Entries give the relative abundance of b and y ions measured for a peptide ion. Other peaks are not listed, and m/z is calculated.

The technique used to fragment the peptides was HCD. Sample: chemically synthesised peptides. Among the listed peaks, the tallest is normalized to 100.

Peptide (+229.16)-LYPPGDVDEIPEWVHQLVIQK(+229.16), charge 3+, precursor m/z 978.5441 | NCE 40
309.213   1 y3(2+)
343.254   82 b1
376.276   45 y1
504.334   43 y2
506.318   100 b2
547.848   5 y7(2+)
603.370   11 b3
617.418   50 y3
690.422   1 y9(2+)
716.487   37 y4
757.445   4 b5
803.469   3 y11(2+)
829.571   38 y5
872.472   41 b6
957.629   23 y6
971.540   9 b7
989.001   2 b15(2+)
1053.031   2 b16(2+)
1086.567   22 b8
1094.688   22 y7
1193.757   5 y8
1214.657   3 y19(2+)
1215.609   41 b9
1328.694   24 b10
1379.836   1 y9
1508.879   1 y10
1554.789   6 b12
1605.931   7 y11
1740.868   2 b13
1839.937   3 b14

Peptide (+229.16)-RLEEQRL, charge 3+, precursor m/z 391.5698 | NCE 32
132.102   25 y1
193.639   42 b1(2+)
288.203   17 y2
314.703   58 b3(2+)
379.224   100 b4(2+)
416.262   92 y3
443.253   75 b5(2+)
545.304   67 y4
674.347   42 y5
787.431   17 y6

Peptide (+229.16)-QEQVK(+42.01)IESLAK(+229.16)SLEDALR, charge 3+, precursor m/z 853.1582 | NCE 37
175.119   51 y1
358.229   40 b1
359.240   100 y3
442.756   21 b5(2+)
474.267   24 y4
487.271   32 b2
499.298   8 b6(2+)
615.330   36 b3
714.398   34 b4
716.422   25 y11(2+)
803.426   15 y7
837.485   17 y13(2+)
878.024   24 b11(2+)
884.504   35 b5
922.538   17 y14(2+)
972.072   12 y15(2+)
997.588   19 b6
1036.102   14 y16(2+)
1042.604   10 b14(2+)
1100.117   59 b15(2+)
1100.623   85 y17(2+)
1126.631   14 b7
1192.178   24 b17(2+)
1231.721   13 y9
1673.964   8 y13